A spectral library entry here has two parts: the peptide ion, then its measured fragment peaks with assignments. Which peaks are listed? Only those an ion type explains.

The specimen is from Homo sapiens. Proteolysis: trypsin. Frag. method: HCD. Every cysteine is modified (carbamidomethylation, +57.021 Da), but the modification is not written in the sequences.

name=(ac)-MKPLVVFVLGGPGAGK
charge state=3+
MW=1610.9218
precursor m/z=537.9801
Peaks
- 543.2884: 1000 y7
- 120.0807: 637 immonium F
- 656.3687: 450 y8
- 710.4190: 346 b6
- 857.4905: 281 b7
- 429.2456: 195 y5
- 486.2652: 188 y6
- 711.4381: 139 y15-NH3++
- 611.3615: 130 b5
- 310.2122: 123 int(PLV)
- 956.5664: 77 b8
- 755.4391: 76 y9
- 438.3071: 70 int(KPLV)
- 219.1488: 57 int(VF-CO)
- 902.5040: 52 y10
- 275.1712: 49 y3
- 129.1026: 48 y1-H2O
- 247.1444: 48 int(VF)
- 204.1346: 43 y2
- 556.3448: 40 int(PLVVF)
- 185.1657: 40 int(LV-CO)
- 211.1436: 39 int(PL)
- 226.1186: 34 int(PGA)
- 213.1607: 32 int(LV)
- 183.1491: 28 int(PL-CO)
$$$$
How sure: confident, 99%

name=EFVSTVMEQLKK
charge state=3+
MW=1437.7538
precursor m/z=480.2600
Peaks
- 120.0808: 1000 immonium F
- 129.1022: 802 y1-H2O
- 776.4310: 515 y6
- 147.1126: 369 y1
- 249.1228: 268 a2
- 875.5007: 220 y7
- 130.0862: 189 y1-NH3
- 389.1472: 181 int(MEQ)
- 645.3895: 178 y5
- 275.2074: 141 y2
- 532.2919: 139 y9++
- 102.0554: 134 a1
- 101.0713: 126 immonium Q
- 104.0533: 112 immonium M
- 259.1069: 79 b2-H2O
- 388.2900: 78 y3
- 438.2536: 74 y7++
$$$$
How sure: confident, 99%